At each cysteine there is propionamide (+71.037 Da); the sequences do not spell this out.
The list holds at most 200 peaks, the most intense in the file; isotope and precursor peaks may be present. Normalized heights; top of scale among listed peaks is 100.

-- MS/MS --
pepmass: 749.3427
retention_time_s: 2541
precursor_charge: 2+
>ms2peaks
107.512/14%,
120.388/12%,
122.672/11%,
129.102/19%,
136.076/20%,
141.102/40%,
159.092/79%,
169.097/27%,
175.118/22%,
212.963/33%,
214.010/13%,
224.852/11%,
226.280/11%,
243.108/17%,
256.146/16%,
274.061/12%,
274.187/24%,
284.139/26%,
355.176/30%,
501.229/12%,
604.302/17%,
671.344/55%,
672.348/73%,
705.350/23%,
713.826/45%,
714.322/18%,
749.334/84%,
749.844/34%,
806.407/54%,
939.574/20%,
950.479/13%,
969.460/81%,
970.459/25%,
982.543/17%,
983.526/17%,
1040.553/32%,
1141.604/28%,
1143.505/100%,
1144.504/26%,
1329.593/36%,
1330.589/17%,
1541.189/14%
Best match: APWCYTTNSEVR, probability 0.99
Cleavages seen: 9 of 11
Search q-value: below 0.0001
Taxon: Bos taurus
Neutral mass: 1496.671 Da
Order not shown by the fragments: N8-E10
Ion assignments:
- 136.076: imm(Y)
- 141.102: a2
- 159.092: imm(W)
- 169.097: b2
- 175.118: y1
- 256.146: internal PW-CO
- 274.187: y2
- 284.139: internal PW
- 355.176: b3
- 604.302: y5
- 705.350: y6
- 713.826: y11^2
- 714.322: y11^2 M+1
- 806.407: y7
- 969.460: y8
- 970.459: y8 M+1
- 1143.505: y9
- 1144.504: y9 M+1
- 1329.593: y10
- 1330.589: y10 M+1

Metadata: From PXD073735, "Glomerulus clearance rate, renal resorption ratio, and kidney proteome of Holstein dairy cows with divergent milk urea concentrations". The sample derives from Bos taurus. Recorded for this sample: strain: German Holstein; material: kidney cortex and medulla; medium: total mixed ration, 15% crude protein. Digestion was done with trypsin. Data were collected on Q Exactive HF.